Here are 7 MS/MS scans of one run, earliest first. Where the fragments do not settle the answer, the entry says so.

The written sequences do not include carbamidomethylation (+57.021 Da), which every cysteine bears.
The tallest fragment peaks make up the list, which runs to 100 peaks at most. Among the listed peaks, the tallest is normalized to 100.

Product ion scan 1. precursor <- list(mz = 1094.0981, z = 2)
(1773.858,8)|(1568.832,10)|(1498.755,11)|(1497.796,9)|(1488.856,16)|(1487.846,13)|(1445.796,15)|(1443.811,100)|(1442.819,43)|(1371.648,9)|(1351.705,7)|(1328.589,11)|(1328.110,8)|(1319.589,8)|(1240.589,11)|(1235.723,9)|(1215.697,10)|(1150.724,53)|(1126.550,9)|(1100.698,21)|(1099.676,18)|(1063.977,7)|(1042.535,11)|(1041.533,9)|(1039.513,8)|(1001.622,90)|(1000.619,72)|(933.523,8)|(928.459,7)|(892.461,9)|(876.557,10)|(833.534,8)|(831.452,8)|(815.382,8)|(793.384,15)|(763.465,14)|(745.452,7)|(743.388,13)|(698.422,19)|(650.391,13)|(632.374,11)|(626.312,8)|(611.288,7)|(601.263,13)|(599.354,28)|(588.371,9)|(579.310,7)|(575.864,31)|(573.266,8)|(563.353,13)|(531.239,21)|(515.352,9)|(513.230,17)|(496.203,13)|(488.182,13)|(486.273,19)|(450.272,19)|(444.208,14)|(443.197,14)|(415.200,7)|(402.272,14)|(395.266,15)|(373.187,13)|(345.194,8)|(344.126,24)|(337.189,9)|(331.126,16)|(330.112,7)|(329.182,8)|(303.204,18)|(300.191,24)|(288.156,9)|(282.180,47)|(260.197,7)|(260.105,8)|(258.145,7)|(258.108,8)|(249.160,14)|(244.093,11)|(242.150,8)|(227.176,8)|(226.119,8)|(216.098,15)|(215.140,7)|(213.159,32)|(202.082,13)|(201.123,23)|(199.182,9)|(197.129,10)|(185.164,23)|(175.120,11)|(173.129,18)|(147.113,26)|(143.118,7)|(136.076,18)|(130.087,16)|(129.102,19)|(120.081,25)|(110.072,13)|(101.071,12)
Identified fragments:
147.113	y(1)
303.204	y(3)
402.272	y(4)
515.352	y(5)
1000.619	y(10)
1099.676	y(11)
1442.819	y(14)
213.159	b(2)
300.191	b(3)
743.388	b(7)
129.102	y(1)-18
130.087	y(1)-17
599.354	y(12)-17^2
282.180	b(3)-18
395.266	b(4)-18
185.164	a(2)
226.119	internal PAG
288.156	internal SIS
331.126	internal SNE
344.126	internal PMD
373.187	internal PAGF
443.197	internal PMDV
444.208	internal ISNE
486.273	internal PAGFL
611.288	internal PMDVPA
120.081	F immonium
1001.622	y(10) M+1
1443.811	y(14) M+1
Leading candidate: LVSISNEPMDVPAGFLLVGVK picked at isotope +2 (0.80) or LVSISN(deam)EPMDVPAGFLLVGVK picked at isotope +1 (0.10)

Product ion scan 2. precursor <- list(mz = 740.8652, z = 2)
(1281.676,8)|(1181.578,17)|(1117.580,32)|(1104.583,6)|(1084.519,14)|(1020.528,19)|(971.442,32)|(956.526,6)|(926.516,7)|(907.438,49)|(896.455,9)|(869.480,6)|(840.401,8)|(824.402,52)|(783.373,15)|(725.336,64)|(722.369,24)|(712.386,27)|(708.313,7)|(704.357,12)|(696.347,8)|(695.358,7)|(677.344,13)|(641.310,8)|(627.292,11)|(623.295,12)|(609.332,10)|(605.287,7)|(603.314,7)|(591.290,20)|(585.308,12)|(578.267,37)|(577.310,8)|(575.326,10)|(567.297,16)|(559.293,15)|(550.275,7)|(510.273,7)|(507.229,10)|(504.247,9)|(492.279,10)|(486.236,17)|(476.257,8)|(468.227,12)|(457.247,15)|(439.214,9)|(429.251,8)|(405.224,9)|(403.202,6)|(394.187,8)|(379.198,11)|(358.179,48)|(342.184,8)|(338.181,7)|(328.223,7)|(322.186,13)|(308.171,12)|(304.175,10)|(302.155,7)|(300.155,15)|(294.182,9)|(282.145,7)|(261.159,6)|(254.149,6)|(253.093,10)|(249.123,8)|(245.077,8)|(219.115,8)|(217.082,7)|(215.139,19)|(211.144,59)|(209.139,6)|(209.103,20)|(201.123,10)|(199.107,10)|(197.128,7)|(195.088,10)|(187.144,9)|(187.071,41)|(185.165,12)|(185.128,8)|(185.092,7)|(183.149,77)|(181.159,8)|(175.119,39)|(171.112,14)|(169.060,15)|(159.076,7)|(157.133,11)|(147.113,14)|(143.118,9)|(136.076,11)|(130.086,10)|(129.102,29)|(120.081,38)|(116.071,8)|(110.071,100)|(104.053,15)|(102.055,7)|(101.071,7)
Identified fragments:
175.119	y(1)
507.229	y(3)
578.267	y(4)
725.336	y(5)
824.402	y(6)
971.442	y(7)
1084.519	y(8)
1181.578	y(9)
591.290	y(9)^2
187.071	b(2)
300.155	b(3)
708.313	y(5)-17
907.438	y(7)-64
1020.528	y(8)-64
1117.580	y(9)-64
559.293	y(9)-64^2
169.060	b(2)-18
282.145	b(3)-18
379.198	b(4)-18
492.279	b(5)-18
102.055	a(1)
159.076	a(2)
358.179	internal PLM(ox)
457.247	internal PLM(ox)V
104.053	M immonium
120.081	F immonium
Leading candidate: EGLPLM(ox)VFANW(diox)R (0.90)
Share of listed intensity explained: 40%

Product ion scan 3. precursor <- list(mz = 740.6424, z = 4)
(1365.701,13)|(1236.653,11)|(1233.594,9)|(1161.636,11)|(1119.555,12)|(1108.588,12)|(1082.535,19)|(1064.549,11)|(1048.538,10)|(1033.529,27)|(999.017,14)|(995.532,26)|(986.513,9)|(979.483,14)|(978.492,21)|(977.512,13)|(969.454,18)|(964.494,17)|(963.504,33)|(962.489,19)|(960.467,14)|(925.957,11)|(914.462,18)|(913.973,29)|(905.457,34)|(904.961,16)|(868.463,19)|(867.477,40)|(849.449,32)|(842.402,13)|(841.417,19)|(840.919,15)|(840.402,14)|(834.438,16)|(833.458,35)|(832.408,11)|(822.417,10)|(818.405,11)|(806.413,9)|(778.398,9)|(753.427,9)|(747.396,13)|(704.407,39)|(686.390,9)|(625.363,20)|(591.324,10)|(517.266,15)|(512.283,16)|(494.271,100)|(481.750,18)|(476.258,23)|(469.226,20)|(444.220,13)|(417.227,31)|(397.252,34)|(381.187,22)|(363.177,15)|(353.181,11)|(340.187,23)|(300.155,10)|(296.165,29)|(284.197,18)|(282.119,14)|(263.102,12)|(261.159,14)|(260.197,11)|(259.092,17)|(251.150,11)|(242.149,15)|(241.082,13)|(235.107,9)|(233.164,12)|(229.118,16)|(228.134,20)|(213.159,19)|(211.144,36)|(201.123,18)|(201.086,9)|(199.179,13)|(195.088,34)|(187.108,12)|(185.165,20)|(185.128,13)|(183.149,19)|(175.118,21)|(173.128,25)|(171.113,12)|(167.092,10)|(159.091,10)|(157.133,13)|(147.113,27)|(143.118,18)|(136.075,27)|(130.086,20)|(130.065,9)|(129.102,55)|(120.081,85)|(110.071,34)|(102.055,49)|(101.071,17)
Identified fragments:
147.113	y(1)
260.197	y(2)
397.252	y(3)
512.283	y(4)
625.363	y(5)
753.427	y(6)
867.477	y(7)
995.532	y(8)
1236.653	y(10)
1365.701	y(11)
747.396	y(12)^2
849.449	y(14)^2
913.973	y(15)^2
963.504	y(16)^2
999.017	y(17)^2
822.417	y(21)^3
195.088	b(2)
282.119	b(3)
381.187	b(4)
494.271	b(5)
591.324	b(6)
296.165	b(6)^2
704.407	b(7)
833.458	b(8)
417.227	b(8)^2
962.489	b(9)
481.750	b(9)^2
1033.529	b(10)
517.266	b(10)^2
925.957	b(17)^2
129.102	y(1)-18
130.086	y(1)-17
977.512	y(8)-18
978.492	y(8)-17
904.961	y(15)-18^2
905.457	y(15)-17^2
1119.555	y(19)-17^2
363.177	b(4)-18
476.258	b(5)-18
686.390	b(7)-18
167.092	a(2)
143.118	internal AV-28
171.113	internal AV
183.149	internal LP-28
185.165	internal VL-28
187.108	internal SV
201.086	internal EA
201.123	internal VE-28
211.144	internal LP
213.159	internal VL
229.118	internal VE
241.082	internal EE-18
242.149	internal QI
251.150	internal HL
259.092	internal EE
300.155	internal EAV
340.187	internal PLE
469.226	internal PLEE
101.071	Q immonium
102.055	E immonium
110.071	H immonium
120.081	F immonium
Leading candidate: GHSVLPLEEAVEGFKEQIQNQLDHLK picked at isotope +1 (0.99)
Share of listed intensity explained: 73%

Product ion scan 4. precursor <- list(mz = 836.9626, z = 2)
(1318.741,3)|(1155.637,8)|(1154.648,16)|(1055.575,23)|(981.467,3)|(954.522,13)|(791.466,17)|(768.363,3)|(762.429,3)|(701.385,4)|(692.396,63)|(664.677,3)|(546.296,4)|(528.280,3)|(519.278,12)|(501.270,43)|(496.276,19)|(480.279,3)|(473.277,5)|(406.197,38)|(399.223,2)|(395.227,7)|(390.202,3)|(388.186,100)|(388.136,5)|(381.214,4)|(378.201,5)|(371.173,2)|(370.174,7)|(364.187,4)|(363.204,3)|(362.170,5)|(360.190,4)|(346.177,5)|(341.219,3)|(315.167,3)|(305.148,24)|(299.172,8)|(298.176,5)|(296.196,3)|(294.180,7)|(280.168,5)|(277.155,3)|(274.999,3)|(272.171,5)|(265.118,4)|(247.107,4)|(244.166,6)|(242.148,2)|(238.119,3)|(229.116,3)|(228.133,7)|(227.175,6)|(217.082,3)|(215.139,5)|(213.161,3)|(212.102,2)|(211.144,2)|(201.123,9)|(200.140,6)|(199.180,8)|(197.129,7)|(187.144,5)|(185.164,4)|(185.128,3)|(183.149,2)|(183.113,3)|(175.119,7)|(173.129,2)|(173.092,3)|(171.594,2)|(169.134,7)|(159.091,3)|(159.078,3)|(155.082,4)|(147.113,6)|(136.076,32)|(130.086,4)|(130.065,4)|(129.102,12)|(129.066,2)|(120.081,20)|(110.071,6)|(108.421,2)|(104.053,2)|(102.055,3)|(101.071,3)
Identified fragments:
147.113	y(1)
294.180	y(2)
395.227	y(3)
496.276	y(4)
692.396	y(6)
791.466	y(7)
954.522	y(8)
1055.575	y(9)
1154.648	y(10)
305.148	b(2)
406.197	b(3)
519.278	b(4)
129.102	y(1)-18
130.086	y(1)-17
388.186	b(3)-18
501.270	b(4)-18
701.385	b(6)-18
277.155	a(2)
378.201	a(3)
169.134	internal VP-28
173.129	internal VT-28
183.113	internal VT-18
185.164	internal LV-28
187.144	internal TL-28
197.129	internal VP
201.123	internal VT
213.161	internal LV
215.139	internal TL
247.107	internal YT-18
265.118	internal YT
296.196	internal VPV
298.176	internal PVT
346.177	internal VTY-18
360.190	internal YVP
364.187	internal VTY
399.223	internal PVTT
120.081	F immonium
136.076	Y immonium
Leading candidate: (fo)-LYTLVTYVPVTTFK (0.90)
Share of listed intensity explained: 74%

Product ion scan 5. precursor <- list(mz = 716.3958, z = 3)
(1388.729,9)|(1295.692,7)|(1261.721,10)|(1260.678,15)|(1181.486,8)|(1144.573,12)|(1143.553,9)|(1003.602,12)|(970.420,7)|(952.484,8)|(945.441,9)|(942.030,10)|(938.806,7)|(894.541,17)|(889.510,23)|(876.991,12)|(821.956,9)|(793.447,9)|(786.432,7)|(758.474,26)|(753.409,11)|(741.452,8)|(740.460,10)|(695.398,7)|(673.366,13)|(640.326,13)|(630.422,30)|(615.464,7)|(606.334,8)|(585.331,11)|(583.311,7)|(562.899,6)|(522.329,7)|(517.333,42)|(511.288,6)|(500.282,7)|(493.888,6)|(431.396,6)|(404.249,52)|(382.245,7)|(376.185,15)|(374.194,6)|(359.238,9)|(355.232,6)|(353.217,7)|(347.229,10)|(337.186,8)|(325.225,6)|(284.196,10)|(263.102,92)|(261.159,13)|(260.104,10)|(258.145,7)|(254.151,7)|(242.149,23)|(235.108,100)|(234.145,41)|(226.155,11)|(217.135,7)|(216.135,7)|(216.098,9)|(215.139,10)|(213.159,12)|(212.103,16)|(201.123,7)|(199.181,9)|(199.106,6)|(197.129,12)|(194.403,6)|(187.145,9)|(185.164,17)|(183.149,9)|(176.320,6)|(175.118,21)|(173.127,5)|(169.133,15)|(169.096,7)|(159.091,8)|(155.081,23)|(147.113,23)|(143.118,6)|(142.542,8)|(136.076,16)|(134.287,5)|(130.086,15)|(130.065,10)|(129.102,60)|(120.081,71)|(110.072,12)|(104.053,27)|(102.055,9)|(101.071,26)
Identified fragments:
147.113	y(1)
234.145	y(2)
347.229	y(3)
404.249	y(4)
517.333	y(5)
630.422	y(6)
758.474	y(7)
889.510	y(8)
1260.678	y(11)
942.030	y(17)^2
263.102	b(2)
376.185	b(3)
1143.553	b(10)
129.102	y(1)-18
130.086	y(1)-17
216.135	y(2)-18
740.460	y(7)-18
741.452	y(7)-17
876.991	y(16)-17^2
235.108	a(2)
155.081	internal GP
169.133	internal PV-28
173.127	internal LS-28
197.129	internal PV
201.123	internal LS
242.149	internal LQ
254.151	internal GPV
258.145	internal KE
260.104	internal MQ
261.159	internal FL
284.196	internal LLG
355.232	internal QLL
382.245	internal GPVK
101.071	Q immonium
102.055	E immonium
104.053	M immonium
120.081	F immonium
Leading candidate: DFLQGPVKEELMQLLGLSK picked at isotope +2 (0.99)
Share of listed intensity explained: 64%

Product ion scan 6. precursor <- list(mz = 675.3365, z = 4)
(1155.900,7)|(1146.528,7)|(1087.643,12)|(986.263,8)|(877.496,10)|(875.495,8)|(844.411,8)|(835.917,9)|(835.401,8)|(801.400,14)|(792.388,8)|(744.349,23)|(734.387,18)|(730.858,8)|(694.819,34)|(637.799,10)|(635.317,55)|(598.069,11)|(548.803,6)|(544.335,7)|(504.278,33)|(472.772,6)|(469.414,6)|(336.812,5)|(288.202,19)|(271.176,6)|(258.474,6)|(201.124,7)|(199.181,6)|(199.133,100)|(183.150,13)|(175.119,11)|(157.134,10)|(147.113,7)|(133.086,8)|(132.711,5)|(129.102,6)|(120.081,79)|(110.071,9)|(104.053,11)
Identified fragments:
175.119	y(1)
288.202	y(2)
504.278	y(4)
635.317	y(5)
734.387	y(6)
1146.528	b(10)
637.799	b(11)^2
694.819	b(12)^2
744.349	b(13)^2
844.411	b(15)^2
271.176	y(2)-17
792.388	b(14)-17^2
835.401	b(15)-18^2
201.124	internal LS
104.053	M immonium
110.071	H immonium
120.081	F immonium
Leading candidate: DSGDLVHHWVQNVLSEFVMSEIR picked at isotope +1 (0.90)
Share of listed intensity explained: 56%

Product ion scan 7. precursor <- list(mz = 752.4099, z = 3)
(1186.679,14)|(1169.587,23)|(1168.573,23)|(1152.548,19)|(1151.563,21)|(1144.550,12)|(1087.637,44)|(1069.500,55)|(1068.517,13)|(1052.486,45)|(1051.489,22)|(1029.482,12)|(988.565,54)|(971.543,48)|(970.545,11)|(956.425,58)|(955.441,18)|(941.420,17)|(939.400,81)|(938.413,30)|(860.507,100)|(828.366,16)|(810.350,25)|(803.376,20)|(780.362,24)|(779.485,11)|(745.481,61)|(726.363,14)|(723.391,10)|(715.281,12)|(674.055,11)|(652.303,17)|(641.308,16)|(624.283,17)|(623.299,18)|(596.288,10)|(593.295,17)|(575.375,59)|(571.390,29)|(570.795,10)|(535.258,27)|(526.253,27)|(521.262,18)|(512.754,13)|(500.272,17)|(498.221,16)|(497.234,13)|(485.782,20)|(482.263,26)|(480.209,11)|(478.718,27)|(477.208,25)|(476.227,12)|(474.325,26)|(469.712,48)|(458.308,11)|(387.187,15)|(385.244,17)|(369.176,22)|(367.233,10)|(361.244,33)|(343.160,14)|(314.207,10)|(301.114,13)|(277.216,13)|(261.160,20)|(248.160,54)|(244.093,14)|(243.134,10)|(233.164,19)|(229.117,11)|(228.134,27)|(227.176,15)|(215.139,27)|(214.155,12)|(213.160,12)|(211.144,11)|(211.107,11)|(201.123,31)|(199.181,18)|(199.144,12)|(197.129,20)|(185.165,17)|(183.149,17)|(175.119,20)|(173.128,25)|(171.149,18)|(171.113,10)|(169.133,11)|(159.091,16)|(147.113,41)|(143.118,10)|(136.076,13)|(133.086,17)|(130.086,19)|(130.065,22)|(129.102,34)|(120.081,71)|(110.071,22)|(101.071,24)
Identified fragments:
147.113	y(1)
248.160	y(2)
361.244	y(3)
474.325	y(4)
575.375	y(5)
745.481	y(7)
860.507	y(8)
988.565	y(9)
1087.637	y(10)
641.308	b(5)
956.425	b(7)
478.718	b(7)^2
1069.500	b(8)
535.258	b(8)^2
1168.573	b(9)
129.102	y(1)-18
130.086	y(1)-17
971.543	y(9)-17
485.782	y(9)-18^2
476.227	b(4)-18
477.208	b(4)-17
624.283	b(5)-17
810.350	b(6)-17
938.413	b(7)-18
939.400	b(7)-17
469.712	b(7)-18^2
1051.489	b(8)-18
1052.486	b(8)-17
526.253	b(8)-18^2
101.071	a(1)
214.155	a(2)
143.118	internal GI-28
171.113	internal GI
171.149	internal VV-28
185.165	internal IV-28
197.129	internal IT-18
199.144	internal VV
199.181	internal LI-28
201.123	internal LN(deam)-28
213.160	internal IV
215.139	internal IT
227.176	internal LI
228.134	internal VQ
229.117	internal LN(deam)
243.134	internal EI
244.093	internal QD
301.114	internal QDG
343.160	internal VQD
385.244	internal GITL
387.187	internal DGIT
110.071	H immonium
120.081	F immonium
159.091	W immonium
Leading candidate: QLN(deam)HFWEIVVQDGITLITK (0.95)
Share of listed intensity explained: 68%

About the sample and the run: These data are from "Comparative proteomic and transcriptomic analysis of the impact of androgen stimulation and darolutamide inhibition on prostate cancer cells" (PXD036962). The sample was obtained from Homo sapiens. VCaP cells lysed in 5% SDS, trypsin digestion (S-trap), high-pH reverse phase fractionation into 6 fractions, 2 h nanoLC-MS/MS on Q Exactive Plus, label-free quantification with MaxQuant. Experimental condition: strain: VCaP; material: prostate cancer cell line. Digestion of the proteins employed trypsin. Instrument and fragmentation method: Q Exactive Plus, HCD.